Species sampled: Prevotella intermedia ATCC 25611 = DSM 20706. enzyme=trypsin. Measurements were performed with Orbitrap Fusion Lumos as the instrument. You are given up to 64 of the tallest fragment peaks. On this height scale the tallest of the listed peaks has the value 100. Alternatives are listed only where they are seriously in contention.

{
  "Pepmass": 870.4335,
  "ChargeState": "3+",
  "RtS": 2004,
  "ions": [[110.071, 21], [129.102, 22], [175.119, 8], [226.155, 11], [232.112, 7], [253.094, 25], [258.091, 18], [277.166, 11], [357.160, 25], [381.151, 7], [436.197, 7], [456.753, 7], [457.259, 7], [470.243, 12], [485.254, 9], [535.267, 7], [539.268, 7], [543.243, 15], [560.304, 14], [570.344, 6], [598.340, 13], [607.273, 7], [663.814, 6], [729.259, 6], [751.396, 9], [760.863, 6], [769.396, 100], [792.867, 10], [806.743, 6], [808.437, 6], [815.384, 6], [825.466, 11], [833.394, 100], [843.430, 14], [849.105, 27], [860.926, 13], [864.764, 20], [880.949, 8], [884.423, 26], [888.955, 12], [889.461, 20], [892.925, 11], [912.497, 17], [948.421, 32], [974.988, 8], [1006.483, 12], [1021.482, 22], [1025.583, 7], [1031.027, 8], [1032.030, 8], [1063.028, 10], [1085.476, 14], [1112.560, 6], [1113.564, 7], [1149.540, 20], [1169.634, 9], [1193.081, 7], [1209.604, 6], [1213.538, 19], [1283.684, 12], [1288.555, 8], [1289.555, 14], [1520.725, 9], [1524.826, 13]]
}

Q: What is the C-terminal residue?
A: R, that is, arginine.

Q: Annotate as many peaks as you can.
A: 175.12 is y1; 436.20 is y3; 535.27 is y4; 833.39 is y7; 948.42 is y8; 1085.48 is y9; 543.24 is y9^2; 1213.54 is y11; 607.27 is y11^2; 663.81 is y12^2; 792.87 is y15^2; 892.93 is y17^2; 1006.48 is y19^2; 1063.03 is y20^2; 1112.56 is y21^2; 226.16 is b2; 485.25 is b4; 598.34 is b5; 825.47 is b7; 912.50 is b8; 456.75 is b8^2; 1025.58 is b9; 1169.63 is b11; 1283.68 is b12; 1524.83 is b15; 888.96 is b17^2; 769.40 is y7-CH4SO; 815.38 is y7-H2O; 884.42 is y8-CH4SO; 1021.48 is y9-CH4SO; 1149.54 is y11-CH4SO; 1520.73 is y15-CH4SO; 760.86 is y15-CH4SO^2; 860.93 is y17-CH4SO^2; 1031.03 is y20-CH4SO^2; 808.44 is b7-NH3; 457.26 is a4; 570.34 is a5; 849.11 is parent-CH4SO^3; 864.76 is parent-NH3^3; 253.09 is internal HD; 258.09 is internal PC[+57.0215]; 357.16 is internal PC[+57.0215]V; 381.15 is internal GAHD; 470.24 is internal PC[+57.0215]VI; 110.07 is H immonium; 889.46 is b17^2 M+1

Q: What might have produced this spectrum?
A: KPC[+57.0215]VINLSLGSNLGAHDPNSVM[+15.9949]NR - 99%

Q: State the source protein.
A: Peptidase (CTM53_04580, A0AAJ3RTP4), residues 299 to 322 (not unique: other genes encoding it, 13).